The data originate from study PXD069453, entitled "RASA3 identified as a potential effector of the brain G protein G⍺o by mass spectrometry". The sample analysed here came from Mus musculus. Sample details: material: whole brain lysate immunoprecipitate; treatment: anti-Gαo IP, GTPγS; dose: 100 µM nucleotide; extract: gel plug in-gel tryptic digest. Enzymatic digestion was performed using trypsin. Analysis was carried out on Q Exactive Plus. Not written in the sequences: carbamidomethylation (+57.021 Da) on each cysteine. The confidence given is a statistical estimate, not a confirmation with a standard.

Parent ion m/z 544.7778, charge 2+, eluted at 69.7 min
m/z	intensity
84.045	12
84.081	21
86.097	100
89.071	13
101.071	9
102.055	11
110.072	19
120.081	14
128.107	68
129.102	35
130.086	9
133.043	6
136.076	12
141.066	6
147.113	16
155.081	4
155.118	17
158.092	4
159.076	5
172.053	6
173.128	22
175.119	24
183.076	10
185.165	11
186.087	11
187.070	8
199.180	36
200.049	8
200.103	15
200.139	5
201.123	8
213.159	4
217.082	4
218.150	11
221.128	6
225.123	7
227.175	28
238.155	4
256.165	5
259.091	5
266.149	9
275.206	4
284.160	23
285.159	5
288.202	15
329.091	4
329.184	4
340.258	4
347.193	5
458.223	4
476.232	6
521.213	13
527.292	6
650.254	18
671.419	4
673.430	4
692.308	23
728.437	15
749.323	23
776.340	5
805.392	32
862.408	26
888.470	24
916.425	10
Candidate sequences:
1. [+42.0106]-LQLSEEEAK	0.90
Formula: C46H77N11O19; Calculated mass: 1087.5397 Da; Error: +1.2 ppm; Explained intensity: 47%; Bond coverage: 6 of 8; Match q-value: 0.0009; Protein match: Unconventional myosin-Va (Myo5a, Q99104); Location: 971-979; Protein's organism: Mus musculus; Order taken from the database: L1-Q2, S4-E5
Peak assignments: 147.11 -> y1; 218.15 -> y2; 347.19 -> y3; 476.23 -> y4; 692.31 -> y6; 805.39 -> y7; 284.16 -> b2; 129.10 -> y1-H2O; 130.09 -> y1-NH3; 200.14 -> y2-H2O; 201.12 -> y2-NH3; 329.18 -> y3-H2O; 458.22 -> y4-H2O; 916.43 -> y8-NH3; 266.15 -> b2-H2O; 128.11 -> a1; 256.17 -> a2; 84.05 -> Imm-E-H2O; 84.08 -> Imm-K-NH3; 86.10 -> Imm-L/I; 101.07 -> Imm-Q; 102.06 -> Imm-E